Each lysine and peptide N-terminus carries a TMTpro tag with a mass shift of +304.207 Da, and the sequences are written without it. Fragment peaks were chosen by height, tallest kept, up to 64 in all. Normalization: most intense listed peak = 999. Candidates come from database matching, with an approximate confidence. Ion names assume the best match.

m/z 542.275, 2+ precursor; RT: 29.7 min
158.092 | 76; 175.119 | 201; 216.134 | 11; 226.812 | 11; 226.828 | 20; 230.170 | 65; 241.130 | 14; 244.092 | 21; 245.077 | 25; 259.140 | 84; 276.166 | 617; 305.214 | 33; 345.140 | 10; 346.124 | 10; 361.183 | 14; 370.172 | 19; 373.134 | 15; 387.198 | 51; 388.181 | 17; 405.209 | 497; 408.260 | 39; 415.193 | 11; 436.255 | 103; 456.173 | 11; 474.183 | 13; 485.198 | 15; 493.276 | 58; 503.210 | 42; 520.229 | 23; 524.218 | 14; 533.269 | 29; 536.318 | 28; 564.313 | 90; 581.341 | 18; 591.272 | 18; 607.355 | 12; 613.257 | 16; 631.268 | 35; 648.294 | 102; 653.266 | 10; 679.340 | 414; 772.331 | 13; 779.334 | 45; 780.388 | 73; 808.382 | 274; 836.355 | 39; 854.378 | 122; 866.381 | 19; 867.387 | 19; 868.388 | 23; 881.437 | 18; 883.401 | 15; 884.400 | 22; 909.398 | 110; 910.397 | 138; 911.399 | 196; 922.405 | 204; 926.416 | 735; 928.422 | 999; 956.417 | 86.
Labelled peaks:
| m/z | ion |
|---|---|
| 175.119 | y1 +R |
| 276.166 | y2 +T |
| 405.209 | y3 +E |
| 591.272 | y5 +AD |
| 648.294 | y6 +G |
| 436.255 | b1 +M |
| 493.276 | b2 +G |
| 564.313 | b3 +A |
| 679.340 | b4 +D |
| 808.382 | b5 +E |
| 158.092 | y1-NH3 |
| 259.140 | y2-NH3 |
| 387.198 | y3-H2O |
| 388.181 | y3-NH3 |
| 503.210 | y4-NH3 |
| 631.268 | y6-NH3 |
| 408.260 | a1 |
| 536.318 | a3 |
| 780.388 | a5 |
| 533.269 | parent-H2O^2+ |
| 244.092 | int GAD |
| 245.077 | int DE |
| 346.124 | int DET |
| 373.134 | int GADE |
| 305.214 | tag ion |
Plausible peptides:
* MGADETR	confident
Modifications: only the fixed ones; Bond coverage: 6 of 6; Neutral mass: 1082.535 Da; Order not shown by the fragments: none

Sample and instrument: The proteins had been digested by trypsin. What were the spectra measured on? Orbitrap Fusion Lumos.